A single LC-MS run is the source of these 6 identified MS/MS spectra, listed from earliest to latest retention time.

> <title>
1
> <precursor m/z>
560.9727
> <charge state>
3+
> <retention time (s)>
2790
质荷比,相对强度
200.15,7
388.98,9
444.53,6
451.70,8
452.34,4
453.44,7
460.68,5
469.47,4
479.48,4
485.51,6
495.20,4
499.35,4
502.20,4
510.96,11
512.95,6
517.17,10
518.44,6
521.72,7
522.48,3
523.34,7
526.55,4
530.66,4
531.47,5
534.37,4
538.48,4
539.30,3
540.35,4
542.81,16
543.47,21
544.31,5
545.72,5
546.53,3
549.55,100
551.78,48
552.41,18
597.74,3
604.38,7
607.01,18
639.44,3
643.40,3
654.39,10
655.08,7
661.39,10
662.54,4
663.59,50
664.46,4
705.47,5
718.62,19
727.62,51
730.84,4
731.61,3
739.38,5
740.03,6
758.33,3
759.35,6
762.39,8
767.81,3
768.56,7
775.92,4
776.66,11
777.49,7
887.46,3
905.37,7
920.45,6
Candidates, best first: {"NLKLGIHEDSQNKGK": 0.99}
Chemical formula: C71H121N23O24
Explained intensity: 34%
Fragment annotation: y13++ at 727.62, y12++ at 663.59, y13-H2O++ at 718.62, y11++ at 607.01, b7 or y7 at 776.66, b9++ at 510.96, y12-H2O++ at 654.39, y6 at 661.39, y14-H2O+++ at 517.17, b7++ or y7++ at 388.98, a2 at 200.15, y6 13C at 662.54, b4 at 469.47, b6 at 639.44, y6-H2O at 643.40

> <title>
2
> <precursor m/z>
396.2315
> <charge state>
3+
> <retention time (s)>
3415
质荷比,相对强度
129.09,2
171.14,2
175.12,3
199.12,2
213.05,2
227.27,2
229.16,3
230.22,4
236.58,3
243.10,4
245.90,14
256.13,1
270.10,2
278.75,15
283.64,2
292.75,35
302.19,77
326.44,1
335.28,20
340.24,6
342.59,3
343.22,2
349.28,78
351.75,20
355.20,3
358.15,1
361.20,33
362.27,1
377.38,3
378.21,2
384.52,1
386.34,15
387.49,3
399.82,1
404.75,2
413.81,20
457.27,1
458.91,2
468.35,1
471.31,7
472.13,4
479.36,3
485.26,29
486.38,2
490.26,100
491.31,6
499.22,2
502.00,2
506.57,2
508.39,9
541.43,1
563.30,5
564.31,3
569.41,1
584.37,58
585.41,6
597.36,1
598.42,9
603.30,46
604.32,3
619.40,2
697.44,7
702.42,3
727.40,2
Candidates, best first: {"TKGVVVLEDAR": 0.99}
Chemical formula: C51H91N15O17
Explained intensity: 82%
Fragment annotation: y4 at 490.26, b7++ at 349.28, y5++ at 302.19, b6 at 584.37, y5 at 603.30, b6++ at 292.75, y3 at 361.20, b5 at 485.26, y6++ at 351.75, b8++ at 413.81, b4 at 386.34, y4++ at 245.90, b7 at 697.44, b9++ at 471.31, b6 13C at 585.41, y4 13C at 491.31, b5++ at 243.10, b2 at 230.22, y5 13C at 604.32, b4 13C at 387.49, y1 at 175.12, y6 at 702.42, y9++ at 479.36, y2-NH3 at 229.16, b5 13C at 486.38, y3 13C at 362.27

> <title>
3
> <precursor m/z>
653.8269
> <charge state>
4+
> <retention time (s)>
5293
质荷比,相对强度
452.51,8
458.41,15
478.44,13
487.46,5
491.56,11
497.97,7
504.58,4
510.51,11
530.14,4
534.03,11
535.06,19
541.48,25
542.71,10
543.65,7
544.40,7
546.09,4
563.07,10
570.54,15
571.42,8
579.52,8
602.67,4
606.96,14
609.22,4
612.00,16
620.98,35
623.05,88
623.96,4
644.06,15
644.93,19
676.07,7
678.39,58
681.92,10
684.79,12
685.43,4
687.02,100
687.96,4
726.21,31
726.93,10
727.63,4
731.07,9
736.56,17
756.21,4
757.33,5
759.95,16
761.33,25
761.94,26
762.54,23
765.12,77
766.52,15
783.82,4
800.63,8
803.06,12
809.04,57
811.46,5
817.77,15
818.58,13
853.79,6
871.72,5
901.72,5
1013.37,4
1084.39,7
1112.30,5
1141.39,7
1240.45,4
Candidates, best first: {"GMFSFLKDSAGVQYSPTLQAHAEK": 0.99}
Chemical formula: C117H178N30O36S
Explained intensity: 57%
Fragment annotation: y12++ at 687.02, y11++ at 623.05, y14++ at 765.12, y22+++ at 809.04, b12++ at 620.98, y10++ at 541.48, y13++ at 736.56, y21+++ at 759.95, b12-H2O++ at 612.00, y12+++ at 458.41, b14++ at 766.52, b13++ at 684.79, y15+++ or b10-H2O++ at 534.03, y14+++ at 510.51, y13+++ at 491.56, y16+++ at 563.07, y19+++ at 681.92, y20+++ at 731.07, y15++ at 800.63, b10 at 1084.39, y9++ at 497.97, b11 at 1141.39, y17++ at 901.72, b7 at 811.46, b12 at 1240.45

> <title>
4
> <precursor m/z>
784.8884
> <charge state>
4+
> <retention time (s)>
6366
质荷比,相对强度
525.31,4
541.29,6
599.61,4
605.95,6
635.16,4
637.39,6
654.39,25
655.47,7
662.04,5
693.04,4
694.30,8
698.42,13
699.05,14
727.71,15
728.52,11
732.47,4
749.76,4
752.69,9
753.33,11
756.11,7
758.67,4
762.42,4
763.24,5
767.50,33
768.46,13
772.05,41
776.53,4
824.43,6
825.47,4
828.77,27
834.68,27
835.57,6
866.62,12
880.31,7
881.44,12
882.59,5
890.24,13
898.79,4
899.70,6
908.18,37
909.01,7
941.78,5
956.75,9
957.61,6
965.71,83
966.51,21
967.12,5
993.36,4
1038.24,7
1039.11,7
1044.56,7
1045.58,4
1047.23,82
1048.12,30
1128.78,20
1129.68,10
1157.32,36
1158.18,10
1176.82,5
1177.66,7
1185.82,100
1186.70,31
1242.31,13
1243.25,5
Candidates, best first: {"NKNLALLGGYYDFVNGEFKLWNHESHA": 0.99}
Chemical formula: C145H206N38O41
Explained intensity: 66%
Fragment annotation: y20++ at 1185.82, y16++ or y25+++ at 965.71, y17++ at 1047.23, y19+++ at 772.05, y15++ at 908.18, y19++ at 1157.32, b7 at 767.50, y14++ at 834.68, y21+++ at 828.77, b6 at 654.39, y18++ at 1128.78, y17+++ at 698.42, y21++ at 1242.31, b7 13C at 768.46, b9 at 881.44, y18+++ at 752.69, y6 at 694.30, b10 at 1044.56, b6 13C at 655.47, y7 at 880.31, b8 at 824.43, b6-NH3 at 637.39, b5 at 541.29, b9 13C at 882.59, b10 13C at 1045.58, y8 at 993.36

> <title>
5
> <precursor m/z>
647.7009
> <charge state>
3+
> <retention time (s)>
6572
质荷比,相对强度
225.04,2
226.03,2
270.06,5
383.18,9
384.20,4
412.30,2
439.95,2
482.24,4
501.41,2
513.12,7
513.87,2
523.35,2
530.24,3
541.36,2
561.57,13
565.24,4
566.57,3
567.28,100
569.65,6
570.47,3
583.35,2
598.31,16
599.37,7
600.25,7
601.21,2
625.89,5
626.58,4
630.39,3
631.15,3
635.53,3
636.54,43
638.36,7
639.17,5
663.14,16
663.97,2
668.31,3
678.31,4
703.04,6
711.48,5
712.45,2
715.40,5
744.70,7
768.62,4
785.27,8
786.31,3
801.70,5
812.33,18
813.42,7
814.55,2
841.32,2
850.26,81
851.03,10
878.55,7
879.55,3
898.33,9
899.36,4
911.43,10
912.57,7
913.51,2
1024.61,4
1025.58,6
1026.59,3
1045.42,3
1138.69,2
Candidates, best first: {"QNPNYSVLFYTIILKK": 0.99}
Chemical formula: C93H145N21O24
Explained intensity: 46%
Fragment annotation: y14+++ at 567.28, y14++ at 850.26, y11++ at 663.14, b7-H2O at 785.27, y7 at 878.55, b5-NH3 at 600.25, y8 at 1025.58, y13++ at 801.70, y6 at 715.40, y8 13C at 1026.59, y7 13C at 879.55, b5-NH3 13C at 601.21, y4 at 501.41, y9 at 1138.69

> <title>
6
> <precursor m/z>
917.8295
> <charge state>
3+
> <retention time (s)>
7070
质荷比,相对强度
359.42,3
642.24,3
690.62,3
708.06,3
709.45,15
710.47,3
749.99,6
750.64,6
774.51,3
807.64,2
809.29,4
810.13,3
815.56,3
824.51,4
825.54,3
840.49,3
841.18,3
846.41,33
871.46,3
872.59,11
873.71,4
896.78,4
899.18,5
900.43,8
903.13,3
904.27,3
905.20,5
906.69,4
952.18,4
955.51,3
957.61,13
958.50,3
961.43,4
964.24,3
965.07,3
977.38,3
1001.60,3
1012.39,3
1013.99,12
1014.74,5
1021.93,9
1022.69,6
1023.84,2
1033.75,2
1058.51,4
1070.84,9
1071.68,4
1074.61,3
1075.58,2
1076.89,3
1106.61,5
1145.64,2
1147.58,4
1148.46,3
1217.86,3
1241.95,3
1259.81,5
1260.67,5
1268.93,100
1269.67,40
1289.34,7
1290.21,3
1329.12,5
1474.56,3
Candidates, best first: {"SQPDLAILAVNTFVKDSQDPNPLIR": 0.90}
Chemical formula: C122H199N33O39
Explained intensity: 51%
Fragment annotation: y23++ at 1268.93, y23+++ at 846.41, y6 at 709.45, y17++ at 957.61, y18++ at 1013.99, y15++ at 872.59, y19++ or b20++ at 1070.84, b19++ at 1021.93, b17++ at 900.43, b24++ at 1289.34, y7 at 824.51, y6 13C at 710.47, y14++ at 815.56, y7 13C at 825.54

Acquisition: Sampled organism(s): Lathyrus oleraceus. The study compares root proteome responses of a highly symbiotically responsive pea genotype (k-8274) and a low-responsive genotype (k-3358) grown in non-sterile soil. Plants were left uninoculated, given mineral nitrogen, inoculated with rhizobia, or co-inoculated with rhizobia and arbuscular mycorrhizal fungi, and roots were harvested after four weeks. This deposit holds only a subset of runs (control and rhizobia plus AMF). Recorded for this sample: strain: k-3358 (low responsive); material: root; treatment: non-inoculated control; time: 4 weeks growth; medium: non-sterile soil. Protease for the digest: trypsin. Recorded with CID fragmentation (instrument: LTQ Orbitrap). Expect fragment mass errors of up to 0.5 m/z.